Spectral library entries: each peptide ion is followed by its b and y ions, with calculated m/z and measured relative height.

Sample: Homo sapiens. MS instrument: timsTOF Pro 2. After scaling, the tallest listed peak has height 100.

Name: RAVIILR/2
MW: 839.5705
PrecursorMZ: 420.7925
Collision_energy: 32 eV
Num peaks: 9
228.15 95 b2
288.20 100 y2
327.21 81 b3
401.29 77 y3
440.30 48 b4
514.37 19 y4
553.38 80 b5
613.44 66 y5
684.48 27 y6

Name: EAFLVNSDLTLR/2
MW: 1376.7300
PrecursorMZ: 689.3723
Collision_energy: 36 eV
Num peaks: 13
201.09 53 b2
348.16 100 b3
389.25 57 y3
461.24 46 b4
502.33 46 y4
617.36 29 y5
704.39 32 y6
818.44 99 y7
876.41 25 b8
917.51 74 y8
1030.59 70 y9
1090.54 41 b10
1177.66 30 y10

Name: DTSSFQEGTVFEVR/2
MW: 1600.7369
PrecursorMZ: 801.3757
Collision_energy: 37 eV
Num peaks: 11
217.08 100 b2
403.23 31 y3
538.21 66 b5
550.30 62 y4
649.37 62 y5
666.27 63 b6
795.32 78 b7
807.44 78 y7
936.48 60 y8
1064.54 50 y9
1211.61 97 y10

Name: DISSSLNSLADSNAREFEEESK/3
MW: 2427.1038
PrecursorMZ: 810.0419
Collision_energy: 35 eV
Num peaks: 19
229.12 54 b2
403.18 50 b4
490.21 45 b5
603.30 30 b6
663.30 9 y11²⁺
717.34 26 b7
720.82 53 y12²⁺
756.33 100 y13²⁺
768.34 53 y6
804.37 49 b8
812.88 49 y14²⁺
856.39 50 y15²⁺
897.38 45 y7
913.41 81 y16²⁺
969.96 66 y17²⁺
1013.47 73 y18²⁺
1056.99 50 y19²⁺
1100.50 49 y20²⁺
1440.62 17 y12

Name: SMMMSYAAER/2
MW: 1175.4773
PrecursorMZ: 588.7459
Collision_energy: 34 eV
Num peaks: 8
219.08 23 b2
350.12 25 b3
375.20 38 y3
446.24 12 y4
609.30 31 y5
696.33 63 y6
827.37 100 y7
958.41 30 y8

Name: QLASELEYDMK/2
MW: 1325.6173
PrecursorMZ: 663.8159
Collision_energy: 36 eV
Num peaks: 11
242.15 48 b2
278.15 41 y2
313.19 76 b3
393.18 59 y3
556.24 100 y4
685.29 41 y5
798.37 74 y6
927.41 33 y7
1014.44 44 y8
1085.48 20 y9
1198.57 32 y10

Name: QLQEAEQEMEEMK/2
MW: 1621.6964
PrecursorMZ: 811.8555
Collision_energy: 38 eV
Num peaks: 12
370.21 37 b3
407.20 61 y3
499.25 100 b4
536.24 46 y4
667.28 32 y5
699.33 57 b6
796.32 29 y6
924.38 55 y7
1053.42 54 y8
1124.46 45 y9
1253.50 51 y10
1381.56 60 y11

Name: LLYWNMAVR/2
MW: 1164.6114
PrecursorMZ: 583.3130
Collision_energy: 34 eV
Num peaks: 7
227.18 19 b2
345.22 100 y3
476.26 35 y4
590.31 84 y5
776.39 48 y6
939.45 45 y7
1052.53 61 y8

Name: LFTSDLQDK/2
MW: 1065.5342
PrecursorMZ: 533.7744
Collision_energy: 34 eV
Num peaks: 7
262.14 44 y2
390.20 48 y3
503.28 48 y4
618.31 43 y5
705.34 36 y6
806.39 100 y7
953.46 31 y8

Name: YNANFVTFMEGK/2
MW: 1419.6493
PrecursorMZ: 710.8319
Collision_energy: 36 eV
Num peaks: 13
278.11 78 b2
349.15 42 b3
463.19 98 b4
464.22 65 y4
610.26 49 b5
709.33 89 b6
712.33 77 y6
811.40 69 y7
958.47 36 y8
1072.51 100 y9
1088.49 52 b9
1143.55 72 y10
1257.59 78 y11

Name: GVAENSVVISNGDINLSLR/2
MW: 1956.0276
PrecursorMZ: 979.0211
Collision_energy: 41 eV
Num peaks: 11
375.24 66 y3
471.22 76 b5
602.36 21 y5
657.32 39 b7
756.39 46 b8
830.47 44 y7
869.47 76 b9
1001.54 12 y9
1088.57 100 y10
1201.65 58 y11
1300.72 30 y12

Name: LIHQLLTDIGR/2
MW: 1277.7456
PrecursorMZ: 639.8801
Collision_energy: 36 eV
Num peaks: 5
345.22 100 y3
561.30 29 y5
674.38 64 y6
787.47 52 y7
915.53 29 y8

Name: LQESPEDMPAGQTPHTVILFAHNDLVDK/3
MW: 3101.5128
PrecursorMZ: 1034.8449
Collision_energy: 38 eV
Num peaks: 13
242.15 73 b2
555.28 33 b5
799.35 28 b7
911.46 64 y8
930.39 51 b8
966.46 51 b18²⁺
1038.55 100 y19²⁺
1058.53 100 y9
1087.07 47 y20²⁺
1210.11 50 y22²⁺
1283.56 78 b12
1323.16 89 y24²⁺
1431.19 86 y26²⁺

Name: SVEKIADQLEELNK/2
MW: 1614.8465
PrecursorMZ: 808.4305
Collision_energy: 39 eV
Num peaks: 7
503.28 85 y4
628.37 100 b6
632.32 31 y5
745.41 19 y6
871.45 41 b8
984.54 75 b9
1113.58 49 b10